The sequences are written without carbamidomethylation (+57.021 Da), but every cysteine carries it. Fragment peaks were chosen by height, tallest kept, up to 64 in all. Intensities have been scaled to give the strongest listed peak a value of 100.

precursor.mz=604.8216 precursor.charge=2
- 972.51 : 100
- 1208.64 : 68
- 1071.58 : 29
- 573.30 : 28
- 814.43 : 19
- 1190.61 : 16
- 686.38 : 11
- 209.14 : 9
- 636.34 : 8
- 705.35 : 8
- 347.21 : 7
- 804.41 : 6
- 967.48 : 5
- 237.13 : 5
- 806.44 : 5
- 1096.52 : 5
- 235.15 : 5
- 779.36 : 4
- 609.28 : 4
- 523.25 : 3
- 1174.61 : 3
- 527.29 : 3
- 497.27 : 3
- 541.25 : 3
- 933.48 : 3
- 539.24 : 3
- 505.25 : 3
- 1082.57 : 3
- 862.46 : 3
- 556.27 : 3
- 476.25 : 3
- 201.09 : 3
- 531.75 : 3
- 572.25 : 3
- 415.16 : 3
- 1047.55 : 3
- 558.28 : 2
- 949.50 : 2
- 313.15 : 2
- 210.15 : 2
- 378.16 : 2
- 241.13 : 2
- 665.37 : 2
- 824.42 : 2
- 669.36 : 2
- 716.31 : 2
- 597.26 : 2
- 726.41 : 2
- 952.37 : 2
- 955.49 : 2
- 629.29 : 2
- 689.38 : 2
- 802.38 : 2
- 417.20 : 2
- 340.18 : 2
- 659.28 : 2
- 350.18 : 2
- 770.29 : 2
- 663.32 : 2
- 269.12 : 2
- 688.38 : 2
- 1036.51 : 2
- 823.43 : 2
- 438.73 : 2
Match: HVGTQLPEATR
Reliability: 99%
Other candidates: nothing close
Modified residues: none; Calculated mass: 1207.6309 Da; Precursor mass error: -1.9 ppm; Explained intensity: 70%; Bonds covered: 8 of 10; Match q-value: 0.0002; Protein: Tektin-like protein 1 (Tektl1, Q9D4K7); Species: Mus musculus; Precursor neutral mass: 1207.629 Da; Residues whose order the peaks leave open: G3-T4, T10-R11
Fragment ions: 347.21 -> y3, 476.25 -> y4, 573.30 -> y5, 686.38 -> y6, 814.43 -> y7, 972.51 -> y9, 1071.58 -> y10, 237.13 -> b2, 523.25 -> b5, 636.34 -> b6, 862.46 -> b8, 933.48 -> b9, 556.27 -> y5-NH3, 669.36 -> y6-NH3, 955.49 -> y9-NH3, 527.29 -> y10-H2O++, 505.25 -> b5-H2O, 209.14 -> a2, 1208.64 -> precursor, 201.09 -> internal EA

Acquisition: Sample from Mus musculus. Conditions of this sample: material: sperm from caudal epididymis; time: 8 weeks old; multiplexed genotypes: Tmem232 knockout and wild type. Digestion of the proteins employed trypsin. Tandem mass spectra were obtained on timsTOF Pro. Fragments with a clear isotope pattern were recalculated as singly charged ions.